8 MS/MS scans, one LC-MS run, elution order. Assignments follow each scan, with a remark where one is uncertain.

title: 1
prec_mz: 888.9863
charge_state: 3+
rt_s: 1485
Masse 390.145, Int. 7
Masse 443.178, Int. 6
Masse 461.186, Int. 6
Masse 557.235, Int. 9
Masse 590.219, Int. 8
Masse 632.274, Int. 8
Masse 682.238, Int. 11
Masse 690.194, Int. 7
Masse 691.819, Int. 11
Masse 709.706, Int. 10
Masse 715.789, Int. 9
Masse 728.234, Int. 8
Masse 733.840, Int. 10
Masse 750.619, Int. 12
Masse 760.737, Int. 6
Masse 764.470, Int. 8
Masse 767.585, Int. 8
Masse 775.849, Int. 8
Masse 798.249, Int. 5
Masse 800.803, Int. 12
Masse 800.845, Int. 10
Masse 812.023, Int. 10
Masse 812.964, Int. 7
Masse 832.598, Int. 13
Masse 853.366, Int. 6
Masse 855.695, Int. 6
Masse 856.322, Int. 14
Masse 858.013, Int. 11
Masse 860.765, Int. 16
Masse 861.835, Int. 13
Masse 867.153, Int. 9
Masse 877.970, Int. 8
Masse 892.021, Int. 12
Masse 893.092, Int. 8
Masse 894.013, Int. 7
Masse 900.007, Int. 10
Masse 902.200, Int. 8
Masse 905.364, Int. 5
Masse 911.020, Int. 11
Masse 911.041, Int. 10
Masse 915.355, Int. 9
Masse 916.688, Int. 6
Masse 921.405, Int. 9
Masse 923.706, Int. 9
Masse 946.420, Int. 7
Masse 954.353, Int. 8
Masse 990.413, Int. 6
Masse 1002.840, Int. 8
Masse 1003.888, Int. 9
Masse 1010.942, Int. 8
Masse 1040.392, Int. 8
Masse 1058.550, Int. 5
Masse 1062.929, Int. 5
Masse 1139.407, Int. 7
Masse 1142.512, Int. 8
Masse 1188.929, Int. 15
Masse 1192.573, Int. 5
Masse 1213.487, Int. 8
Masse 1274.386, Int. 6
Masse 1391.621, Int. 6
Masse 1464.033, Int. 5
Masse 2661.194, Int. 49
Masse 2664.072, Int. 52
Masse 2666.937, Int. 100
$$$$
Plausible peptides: {"C[Carbamidomethyl]QTAEADS[Phospho]ES[Phospho]DHEVPEPESEMK": "good, 90%"}
Molecular formula: C99H155N27O51P2S2; Backbone bonds with an ion: 7 of 21; Residues whose order the peaks leave open: C1-Q2, D7-S8, E9-V14, P15-K22
Interpreted peaks:
mz,ion
390.15,b3
461.19,b4
590.22,b5
856.32,precursor-H3PO4(3+)
861.84,y14(2+)
946.42,y8
1002.84,y16(2+)
1188.93,y20(2+)

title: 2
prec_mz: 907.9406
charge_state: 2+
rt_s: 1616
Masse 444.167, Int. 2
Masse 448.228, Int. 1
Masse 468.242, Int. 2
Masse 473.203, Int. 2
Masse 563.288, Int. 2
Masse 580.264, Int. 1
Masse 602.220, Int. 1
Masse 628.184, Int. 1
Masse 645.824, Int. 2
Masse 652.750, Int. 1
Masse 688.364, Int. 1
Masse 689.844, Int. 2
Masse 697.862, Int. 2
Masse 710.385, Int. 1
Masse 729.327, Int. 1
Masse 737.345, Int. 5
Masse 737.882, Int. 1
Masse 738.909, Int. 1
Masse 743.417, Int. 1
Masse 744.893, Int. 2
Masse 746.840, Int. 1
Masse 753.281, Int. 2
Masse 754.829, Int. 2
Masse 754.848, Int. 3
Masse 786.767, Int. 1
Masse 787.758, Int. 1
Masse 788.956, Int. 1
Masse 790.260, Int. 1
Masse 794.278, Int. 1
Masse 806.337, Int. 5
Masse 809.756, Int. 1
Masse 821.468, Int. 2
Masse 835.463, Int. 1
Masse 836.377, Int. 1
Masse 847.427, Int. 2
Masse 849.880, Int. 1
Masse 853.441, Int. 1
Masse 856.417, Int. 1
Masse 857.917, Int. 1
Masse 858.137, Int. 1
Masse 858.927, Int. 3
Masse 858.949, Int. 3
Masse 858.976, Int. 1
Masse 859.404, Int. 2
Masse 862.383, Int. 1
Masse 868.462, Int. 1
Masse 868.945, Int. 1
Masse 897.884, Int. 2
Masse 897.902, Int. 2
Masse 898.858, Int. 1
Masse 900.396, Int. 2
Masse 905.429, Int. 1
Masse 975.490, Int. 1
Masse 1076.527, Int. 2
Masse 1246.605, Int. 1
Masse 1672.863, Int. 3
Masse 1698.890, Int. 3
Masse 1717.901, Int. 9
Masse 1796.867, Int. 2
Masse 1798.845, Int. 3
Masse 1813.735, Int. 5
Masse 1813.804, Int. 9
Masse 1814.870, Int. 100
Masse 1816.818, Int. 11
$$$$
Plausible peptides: {"DILPAAEHQTTS[Phospho]PVQK": "fair, 70%", "DILPAAEHQTT[Phospho]SPVQK": "speculative, 15%", "other": "speculative, 15%"}
The site of the modification is ambiguous.
Interpreted peaks for the leading candidate:
mz,ion
688.36,y13-H3PO4(2+)
710.39,b7
737.35,y13(2+)
744.89,y14-H3PO4(2+)
847.43,b8
858.95,precursor-H3PO4(2+)
975.49,b9
1076.53,b10
1246.61,b12-H3PO4
1814.87,precursor

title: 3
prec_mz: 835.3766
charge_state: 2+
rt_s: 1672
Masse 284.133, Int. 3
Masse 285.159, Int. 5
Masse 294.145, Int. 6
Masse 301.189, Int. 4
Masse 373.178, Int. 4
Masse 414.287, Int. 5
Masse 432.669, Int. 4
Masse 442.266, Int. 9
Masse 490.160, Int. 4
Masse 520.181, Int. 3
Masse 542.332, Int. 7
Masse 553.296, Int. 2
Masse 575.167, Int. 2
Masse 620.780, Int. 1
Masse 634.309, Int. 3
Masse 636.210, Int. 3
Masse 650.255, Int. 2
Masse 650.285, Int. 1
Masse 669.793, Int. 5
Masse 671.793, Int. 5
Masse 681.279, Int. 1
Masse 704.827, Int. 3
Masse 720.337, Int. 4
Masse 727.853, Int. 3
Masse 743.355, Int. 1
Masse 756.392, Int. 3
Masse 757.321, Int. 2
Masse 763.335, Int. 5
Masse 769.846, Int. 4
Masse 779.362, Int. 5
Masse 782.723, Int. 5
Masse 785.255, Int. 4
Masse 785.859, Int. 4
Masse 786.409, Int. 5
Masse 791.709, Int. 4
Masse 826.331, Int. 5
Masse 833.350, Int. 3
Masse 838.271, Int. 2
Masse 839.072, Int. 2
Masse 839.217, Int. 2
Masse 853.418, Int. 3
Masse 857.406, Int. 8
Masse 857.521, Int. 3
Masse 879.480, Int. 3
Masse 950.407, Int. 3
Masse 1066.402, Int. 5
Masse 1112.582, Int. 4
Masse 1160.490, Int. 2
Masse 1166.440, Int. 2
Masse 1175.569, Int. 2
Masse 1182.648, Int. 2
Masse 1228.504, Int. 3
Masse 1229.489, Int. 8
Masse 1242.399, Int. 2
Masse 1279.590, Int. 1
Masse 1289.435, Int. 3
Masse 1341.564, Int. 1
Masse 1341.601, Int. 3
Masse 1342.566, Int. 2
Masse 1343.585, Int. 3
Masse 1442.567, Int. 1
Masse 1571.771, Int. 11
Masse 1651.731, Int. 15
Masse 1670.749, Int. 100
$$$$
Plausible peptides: {"NTLIQY[Phospho]HSIEEDK": "good, 90%"}
Molecular formula: C69H109N18O28P; Backbone bonds with an ion: 5 of 12; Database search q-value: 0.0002; Residues whose order the peaks leave open: N1-L3, Q5-Y6, S8-E10, E11-K13
Interpreted peaks:
mz,ion
301.19,a3
373.18,y3-H2O
442.27,b4
553.30,b5-NH3
720.34,y6
769.85,y12-NH3(2+)
857.41,y7
950.41,b7
1228.50,y9
1279.59,b10
1341.56,y10
1342.57,y10 M+1

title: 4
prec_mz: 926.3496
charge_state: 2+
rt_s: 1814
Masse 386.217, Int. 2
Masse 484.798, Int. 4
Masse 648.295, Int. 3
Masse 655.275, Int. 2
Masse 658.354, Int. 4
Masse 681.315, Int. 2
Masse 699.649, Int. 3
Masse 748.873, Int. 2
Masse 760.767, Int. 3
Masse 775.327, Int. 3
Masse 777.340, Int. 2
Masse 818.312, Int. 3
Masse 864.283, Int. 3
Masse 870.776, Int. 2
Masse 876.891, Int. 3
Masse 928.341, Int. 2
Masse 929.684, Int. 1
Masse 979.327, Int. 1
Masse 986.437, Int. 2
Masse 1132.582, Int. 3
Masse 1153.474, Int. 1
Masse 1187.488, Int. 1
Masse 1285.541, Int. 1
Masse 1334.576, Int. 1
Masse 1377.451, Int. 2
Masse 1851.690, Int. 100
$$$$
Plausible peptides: {"MSIEY[Phospho]KY[Phospho]EMMPNR": "good, 85%", "other": "speculative, 15%"}
Molecular formula: C73H116N18O28P2S3; Backbone bonds with an ion: 4 of 12; Residues whose order the peaks leave open: M1-I3, E4-Y7, P11-R13
Interpreted peaks:
mz,ion
386.22,y3
648.30,y5
760.77,y10(2+)
777.34,y6
1851.69,precursor

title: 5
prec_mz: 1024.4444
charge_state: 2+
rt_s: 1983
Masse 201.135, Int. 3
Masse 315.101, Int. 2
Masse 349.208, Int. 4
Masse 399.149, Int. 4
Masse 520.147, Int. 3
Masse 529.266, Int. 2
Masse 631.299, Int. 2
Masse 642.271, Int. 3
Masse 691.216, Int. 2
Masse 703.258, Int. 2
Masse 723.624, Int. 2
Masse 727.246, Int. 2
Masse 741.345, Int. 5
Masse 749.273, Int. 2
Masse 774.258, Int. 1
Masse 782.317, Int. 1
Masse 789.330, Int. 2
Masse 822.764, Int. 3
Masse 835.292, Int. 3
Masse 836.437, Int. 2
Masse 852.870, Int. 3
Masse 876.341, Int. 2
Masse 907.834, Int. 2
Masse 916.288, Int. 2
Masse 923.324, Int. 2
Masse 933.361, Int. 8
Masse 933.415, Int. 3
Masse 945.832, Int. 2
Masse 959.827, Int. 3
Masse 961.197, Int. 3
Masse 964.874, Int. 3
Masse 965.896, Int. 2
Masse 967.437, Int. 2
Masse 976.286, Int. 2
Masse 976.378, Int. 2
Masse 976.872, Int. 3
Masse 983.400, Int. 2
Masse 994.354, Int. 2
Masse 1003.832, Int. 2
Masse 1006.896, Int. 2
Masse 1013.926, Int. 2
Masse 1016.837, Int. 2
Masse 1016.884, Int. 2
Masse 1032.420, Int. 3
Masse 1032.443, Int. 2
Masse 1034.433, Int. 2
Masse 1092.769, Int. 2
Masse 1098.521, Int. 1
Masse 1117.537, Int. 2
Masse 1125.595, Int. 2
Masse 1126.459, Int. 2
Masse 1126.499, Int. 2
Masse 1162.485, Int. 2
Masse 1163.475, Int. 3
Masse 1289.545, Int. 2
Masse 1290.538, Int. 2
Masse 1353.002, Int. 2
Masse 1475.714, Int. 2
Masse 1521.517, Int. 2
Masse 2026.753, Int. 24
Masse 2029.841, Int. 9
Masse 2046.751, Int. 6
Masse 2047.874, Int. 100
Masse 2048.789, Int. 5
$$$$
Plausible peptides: {"SQDLESVQEVGGSY[Phospho]WQR": "fair, 80%", "SQDLESVQEVGGS[Phospho]YWQR": "speculative, 5%"}
The site of the modification is ambiguous.
Interpreted peaks for the leading candidate:
mz,ion
642.27,b6-H2O
741.35,b7-H2O
876.34,y6
933.36,y7
1032.42,y8
1289.55,y10
1290.54,y10 M+1
2047.87,precursor

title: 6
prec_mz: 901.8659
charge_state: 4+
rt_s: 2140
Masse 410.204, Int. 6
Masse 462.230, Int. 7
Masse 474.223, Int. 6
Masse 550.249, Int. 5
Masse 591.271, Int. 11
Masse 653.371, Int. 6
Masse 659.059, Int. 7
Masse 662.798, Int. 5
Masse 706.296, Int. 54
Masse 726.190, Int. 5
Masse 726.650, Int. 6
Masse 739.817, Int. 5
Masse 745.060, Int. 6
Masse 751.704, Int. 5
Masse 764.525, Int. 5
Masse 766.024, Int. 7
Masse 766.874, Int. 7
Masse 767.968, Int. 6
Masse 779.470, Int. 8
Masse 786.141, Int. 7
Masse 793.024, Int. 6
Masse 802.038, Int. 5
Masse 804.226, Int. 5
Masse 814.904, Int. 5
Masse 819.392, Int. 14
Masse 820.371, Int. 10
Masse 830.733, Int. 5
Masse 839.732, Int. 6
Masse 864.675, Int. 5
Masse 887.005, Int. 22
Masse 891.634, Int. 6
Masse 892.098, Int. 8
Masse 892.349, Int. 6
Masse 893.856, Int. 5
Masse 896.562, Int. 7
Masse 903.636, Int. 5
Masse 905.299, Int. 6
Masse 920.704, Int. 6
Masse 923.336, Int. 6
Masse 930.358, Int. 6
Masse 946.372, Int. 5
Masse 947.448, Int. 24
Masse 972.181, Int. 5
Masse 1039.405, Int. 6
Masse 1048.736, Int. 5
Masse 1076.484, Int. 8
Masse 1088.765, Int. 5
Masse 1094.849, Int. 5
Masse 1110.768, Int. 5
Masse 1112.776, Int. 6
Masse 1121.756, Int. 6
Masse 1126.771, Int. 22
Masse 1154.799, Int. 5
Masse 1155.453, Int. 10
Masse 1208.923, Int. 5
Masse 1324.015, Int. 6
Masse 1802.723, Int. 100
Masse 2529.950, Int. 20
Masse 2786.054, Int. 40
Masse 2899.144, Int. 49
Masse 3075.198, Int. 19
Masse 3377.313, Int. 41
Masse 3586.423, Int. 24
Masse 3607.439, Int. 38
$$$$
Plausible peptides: {"NIDDAS[Phospho]QMDLFHRDSDDDQTEEQLDESEAR": "tentative, 40%", "NIDDASQMDLFHRDSDDDQT[Phospho]EEQLDESEAR": "speculative, 10%", "NIDDASQMDLFHRDS[Phospho]DDDQTEEQLDESEAR": "speculative, 10%", "other": "tentative, 40%"}
The site of the modification is ambiguous.
Interpreted peaks for the leading candidate:
mz,ion
410.20,y7(2+)
462.23,y4
474.22,y8(2+)
591.27,y5
706.30,y6
819.39,y7
947.45,y8
1076.48,y9
1802.72,precursor(2+)
2786.05,b23
2899.14,b24
3377.31,y28

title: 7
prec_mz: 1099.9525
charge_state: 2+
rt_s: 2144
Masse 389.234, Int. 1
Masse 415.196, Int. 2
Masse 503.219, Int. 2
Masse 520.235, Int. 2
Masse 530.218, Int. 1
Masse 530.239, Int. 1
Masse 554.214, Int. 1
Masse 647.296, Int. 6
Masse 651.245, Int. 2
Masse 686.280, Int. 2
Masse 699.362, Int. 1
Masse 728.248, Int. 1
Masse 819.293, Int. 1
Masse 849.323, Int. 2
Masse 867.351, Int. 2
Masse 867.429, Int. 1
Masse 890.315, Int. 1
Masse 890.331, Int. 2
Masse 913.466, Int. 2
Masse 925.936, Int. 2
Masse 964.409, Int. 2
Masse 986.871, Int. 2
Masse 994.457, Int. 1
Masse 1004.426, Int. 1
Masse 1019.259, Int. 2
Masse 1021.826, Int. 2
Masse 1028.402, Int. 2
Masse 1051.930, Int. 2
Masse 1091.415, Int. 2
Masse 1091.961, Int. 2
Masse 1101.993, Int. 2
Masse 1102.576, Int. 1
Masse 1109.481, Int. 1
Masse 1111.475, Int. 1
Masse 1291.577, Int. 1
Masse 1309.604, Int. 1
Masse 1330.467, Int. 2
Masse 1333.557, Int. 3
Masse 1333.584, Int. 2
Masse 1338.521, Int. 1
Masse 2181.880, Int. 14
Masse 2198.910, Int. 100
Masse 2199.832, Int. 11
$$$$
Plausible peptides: {"NSNVDSSYLESLY[Phospho]QSC[Carbamidomethyl]PR": "good, 85%", "other": "speculative, 15%"}
Molecular formula: C88H136N25O37PS; Backbone bonds with an ion: 6 of 17; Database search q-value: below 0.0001; Residues whose order the peaks leave open: N1-V4, S6-Y8, L9-E10, S11-L12, Q14-R18
Interpreted peaks:
mz,ion
415.20,b4
530.22,b5
647.30,y5
686.28,b7-H2O
867.35,b8
1109.48,b10
1291.58,b12-H2O
1309.60,b12
2198.91,precursor

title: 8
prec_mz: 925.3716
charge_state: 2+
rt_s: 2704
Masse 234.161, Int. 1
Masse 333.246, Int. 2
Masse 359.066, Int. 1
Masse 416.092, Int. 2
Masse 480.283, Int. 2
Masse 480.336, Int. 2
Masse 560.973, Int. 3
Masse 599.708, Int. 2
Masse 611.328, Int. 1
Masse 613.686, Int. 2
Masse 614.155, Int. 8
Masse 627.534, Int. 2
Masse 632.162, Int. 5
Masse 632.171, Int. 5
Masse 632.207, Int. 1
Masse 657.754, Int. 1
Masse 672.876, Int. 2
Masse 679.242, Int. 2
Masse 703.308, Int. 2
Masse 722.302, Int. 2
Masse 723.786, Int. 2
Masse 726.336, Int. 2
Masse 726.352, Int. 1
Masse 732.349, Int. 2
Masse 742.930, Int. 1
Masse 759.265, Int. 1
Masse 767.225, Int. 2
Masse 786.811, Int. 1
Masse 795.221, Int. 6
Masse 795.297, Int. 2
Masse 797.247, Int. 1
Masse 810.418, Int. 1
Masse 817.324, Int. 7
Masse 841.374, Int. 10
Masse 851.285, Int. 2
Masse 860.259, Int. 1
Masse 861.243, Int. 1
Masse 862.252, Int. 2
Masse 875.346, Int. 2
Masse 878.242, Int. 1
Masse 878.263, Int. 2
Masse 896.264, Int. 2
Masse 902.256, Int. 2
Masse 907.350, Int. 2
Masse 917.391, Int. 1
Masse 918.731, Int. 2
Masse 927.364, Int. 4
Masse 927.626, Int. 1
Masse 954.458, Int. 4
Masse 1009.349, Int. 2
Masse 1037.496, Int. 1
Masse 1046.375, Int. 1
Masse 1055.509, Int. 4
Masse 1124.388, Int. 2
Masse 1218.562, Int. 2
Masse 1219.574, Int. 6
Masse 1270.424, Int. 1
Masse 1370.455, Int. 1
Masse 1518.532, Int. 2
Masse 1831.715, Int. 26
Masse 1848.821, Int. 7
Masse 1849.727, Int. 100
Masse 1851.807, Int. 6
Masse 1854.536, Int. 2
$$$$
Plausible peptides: {"TDGDY[Phospho]YTLDDMFVSK": "firm, 99%"}
Molecular formula: C78H113N16O32PS; Backbone bonds with an ion: 8 of 14; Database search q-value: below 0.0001; Residues whose order the peaks leave open: T1-D2, G3-Y5, F12-K15
Interpreted peaks:
mz,ion
480.28,y4
611.33,y5
614.16,b5-H2O
632.16,b5
722.30,y11-H2O(2+)
726.35,y6
767.23,a6
795.22,b6
817.32,y13(2+)
841.37,y7
878.26,b7-H2O
896.26,b7
954.46,y8
1009.35,b8
1037.50,y9-H2O
1055.51,y9
1124.39,b9
1218.56,y10
1370.46,b11
1849.73,precursor

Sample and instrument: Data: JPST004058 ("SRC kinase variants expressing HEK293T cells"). Material from Homo sapiens was analysed. Sample conditions: strain: HEK293T; material: cell lysate; extract: TiO2 phosphopeptide enrichment. enzyme=trypsin.